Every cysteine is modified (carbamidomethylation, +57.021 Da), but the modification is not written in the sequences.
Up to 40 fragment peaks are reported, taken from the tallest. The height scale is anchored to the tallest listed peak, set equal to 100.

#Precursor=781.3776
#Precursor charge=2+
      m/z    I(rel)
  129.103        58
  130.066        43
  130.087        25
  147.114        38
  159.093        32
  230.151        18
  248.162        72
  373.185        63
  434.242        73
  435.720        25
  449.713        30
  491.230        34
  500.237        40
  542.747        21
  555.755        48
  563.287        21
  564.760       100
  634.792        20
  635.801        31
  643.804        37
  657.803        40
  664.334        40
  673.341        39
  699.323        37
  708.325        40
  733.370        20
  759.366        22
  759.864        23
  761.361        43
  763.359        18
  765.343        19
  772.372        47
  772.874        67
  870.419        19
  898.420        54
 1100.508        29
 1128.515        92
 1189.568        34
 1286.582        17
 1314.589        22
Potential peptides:
1. TDRPGAYHTEWTK, 99%
Mods: none; Error: +5.5 ppm; Explained intensity: 79%; Residues the ladder does not order: T1-D2, P4-Y7
Assigned peaks: 564.760 b10^2+, 1128.515 b10, 434.242 y3, 248.162 y2, 772.874 p-H2O^2+ 13C, 373.185 b3, 129.103 y1-H2O, 898.420 b8, 555.755 b10-H2O^2+, 772.372 p-H2O^2+, 761.361 b7, 664.334 y5, 657.803 b11^2+, 500.237 b9^2+, 708.325 b12^2+, 673.341 y11^2+, 147.114 y1, 699.323 b12-H2O^2+, 1189.568 y10, 491.230 b9-H2O^2+, 159.093 imm W, 449.713 b8^2+, 130.087 y1-NH3, 1314.589 b11, 563.287 y4, 733.370 a7, 230.151 y2-H2O

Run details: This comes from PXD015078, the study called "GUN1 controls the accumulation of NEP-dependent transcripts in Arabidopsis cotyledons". The sample was sourced from Arabidopsis thaliana. The peptides come from proteins digested with trypsin. Instrument | Q Exactive.